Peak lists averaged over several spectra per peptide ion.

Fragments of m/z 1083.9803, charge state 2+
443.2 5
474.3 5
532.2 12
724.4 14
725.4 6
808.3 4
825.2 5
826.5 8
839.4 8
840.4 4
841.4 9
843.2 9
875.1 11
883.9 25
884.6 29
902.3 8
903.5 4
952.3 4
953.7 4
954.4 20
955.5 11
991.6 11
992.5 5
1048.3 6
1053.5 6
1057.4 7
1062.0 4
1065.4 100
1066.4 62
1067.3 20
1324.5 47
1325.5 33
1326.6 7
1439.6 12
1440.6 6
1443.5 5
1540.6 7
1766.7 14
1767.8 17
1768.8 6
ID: ANSQPETDPSSTLDSYGQNR (near certain)
Modified residues: none; Formula: C87H135N27O38; Explained intensity: 45%; Bonds covered: 11 of 19
Peak annotations:
ion	m/z
y(4)	474.3
y(6)	724.4
y(7)	839.4
y(8)	952.3
y(9)	1053.5
y(12)	1324.5
y(13)	1439.6
y(14)	1540.6
y(16)	1766.7
y(16)^2+	883.9
y(18)^2+	991.6
y(19)^2+	1048.3
b(8)	843.2
b(14)	1443.5
y(15)-H2O^2+	826.5
y(16)-H2O^2+	875.1
b(8)-H2O	825.2
y(6) isotope	725.4
y(7) isotope	840.4
y(12) isotope	1325.5
y(13) isotope	1440.6
y(16) isotope	1767.8

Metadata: Organism: Rattus norvegicus. Tandem mass spectra were obtained by CID. Expect fragment mass errors of up to 0.5 m/z.